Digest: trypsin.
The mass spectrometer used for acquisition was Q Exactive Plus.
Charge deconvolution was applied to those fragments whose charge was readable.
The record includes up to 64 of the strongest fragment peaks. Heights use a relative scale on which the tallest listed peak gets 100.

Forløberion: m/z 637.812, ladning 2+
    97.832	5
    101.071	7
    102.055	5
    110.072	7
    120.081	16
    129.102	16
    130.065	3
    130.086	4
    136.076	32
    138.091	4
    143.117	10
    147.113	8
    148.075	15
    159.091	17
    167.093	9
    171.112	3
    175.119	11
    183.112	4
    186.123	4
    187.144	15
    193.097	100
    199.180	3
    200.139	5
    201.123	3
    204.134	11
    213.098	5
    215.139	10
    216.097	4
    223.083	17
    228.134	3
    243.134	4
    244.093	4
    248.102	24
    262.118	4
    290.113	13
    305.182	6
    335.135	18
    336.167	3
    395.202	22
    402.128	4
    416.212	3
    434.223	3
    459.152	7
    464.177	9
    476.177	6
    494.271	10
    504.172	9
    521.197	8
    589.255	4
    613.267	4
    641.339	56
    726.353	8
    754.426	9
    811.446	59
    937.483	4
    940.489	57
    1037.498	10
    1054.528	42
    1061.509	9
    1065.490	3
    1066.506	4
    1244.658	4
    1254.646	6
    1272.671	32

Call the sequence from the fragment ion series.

The 2+ precursor at m/z 637.812 corresponds to a neutral mass of 1273.609 Da.

With water plus a proton (19.018) as the starting point, the y ladder from the C-terminus reads:
y1 175.119: +156.101 = R
y3 395.202: +220.083 = possibly G + Y (order not shown)
y4 494.271: +99.069 = V
y5 641.339: +147.068 = F
y6 754.426: +113.087 = L/I
y7 811.446: +57.020 = G
y8 940.489: +129.043 = E
y9 1054.528: +114.039 = N
Last y -> MH+ (whole peptide): 220.09 = possibly G + Y (order not shown)

In the b series, reading runs from the N-terminus and begins at a proton (1.007):
b? 335.135: +334.128 = a gap, left open
b? 464.177: +129.042 = E
b? 521.197: +57.020 = G

That gives [220.09 Da]NEGLFV[220.083 Da]R; these steps do not settle the rest. Read L as L or I.

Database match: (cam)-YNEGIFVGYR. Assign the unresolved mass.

(cam)-Y accounts for the 220.09 gap (calc. 220.085).
GY accounts for the 220.083 gap (calc. 220.085).
The whole peptide comes to 1273.609 Da, against 1273.609 measured.

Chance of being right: 85%
Interpreted peaks: 102.055 Imm-E | 120.081 Imm-F | 136.076 Imm-Y | 143.117 internal GI-CO | 171.112 internal GI | 175.119 y_1 | 193.097 a_1 | 216.097 internal NE-CO | 244.093 internal NE | 335.135 b_2 | 395.202 y_3 | 464.177 b_3 | 494.271 y_4 | 504.172 b_4-NH3 | 521.197 b_4 | 641.339 y_5 | 754.426 y_6 | 811.446 y_7 | 940.489 y_8 | 1037.498 y_9-NH3 | 1054.528 y_9